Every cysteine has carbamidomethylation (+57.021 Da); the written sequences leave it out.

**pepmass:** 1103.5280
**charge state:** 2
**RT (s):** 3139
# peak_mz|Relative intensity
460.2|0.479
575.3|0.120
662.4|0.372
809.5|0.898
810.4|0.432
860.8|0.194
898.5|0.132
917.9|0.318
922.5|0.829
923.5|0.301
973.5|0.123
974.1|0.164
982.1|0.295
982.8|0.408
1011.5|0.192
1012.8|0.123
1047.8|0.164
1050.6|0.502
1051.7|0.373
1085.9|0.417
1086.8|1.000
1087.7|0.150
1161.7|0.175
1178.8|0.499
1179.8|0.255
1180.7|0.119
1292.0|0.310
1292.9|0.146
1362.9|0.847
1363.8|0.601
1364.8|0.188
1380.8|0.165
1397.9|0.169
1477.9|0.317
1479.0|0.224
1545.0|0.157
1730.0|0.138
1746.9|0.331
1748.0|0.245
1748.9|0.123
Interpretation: NEENNQDALQKLFSDIATR [secure]
Precursor error: -11.2 ppm | Explained intensity: 77% | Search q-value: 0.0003 | Protein match: Large ribosomal subunit protein bL17 (rplQ, P20277) | Position in protein: 72-90 | Specificity: one end was not made by the enzyme | Residues the ladder does not order: N1-E2, N5-Q6, I16-R19
Peaks accounted for: {"460.2": "y(4)+", "575.3": "y(5)+", "662.4": "y(6)+", "809.5": "y(7)+", "810.4": "y(7)+ M+1", "860.8": "y(15)++", "898.5": "b(8)-NH3+", "917.9": "y(16)++", "922.5": "y(8)+", "923.5": "y(8)+ M+1", "982.1": "y(17)++", "1011.5": "b(9)-NH3+", "1050.6": "y(9)+", "1051.7": "y(9)+ M+1", "1161.7": "y(10)-NH3+", "1178.8": "y(10)+", "1179.8": "y(10)+ M+1", "1292.0": "y(11)+", "1292.9": "y(11)+ M+1", "1362.9": "y(12)+", "1363.8": "y(12)+ M+1", "1380.8": "b(12)-NH3+", "1397.9": "b(12)+", "1477.9": "y(13)+", "1479.0": "y(13)+ M+1", "1545.0": "b(13)+", "1730.0": "b(15)-NH3+", "1746.9": "b(15)+", "1748.0": "b(15)+ M+1"}

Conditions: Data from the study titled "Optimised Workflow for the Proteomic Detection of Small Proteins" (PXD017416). Species of origin: Bacillus subtilis subsp. subtilis str. 168. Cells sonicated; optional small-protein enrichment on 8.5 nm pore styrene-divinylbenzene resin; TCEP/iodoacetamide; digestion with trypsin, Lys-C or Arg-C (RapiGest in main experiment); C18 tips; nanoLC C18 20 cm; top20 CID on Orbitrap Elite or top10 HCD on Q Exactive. Digested with trypsin. Fragmented using CID. Expect fragment mass errors of up to 0.5 m/z.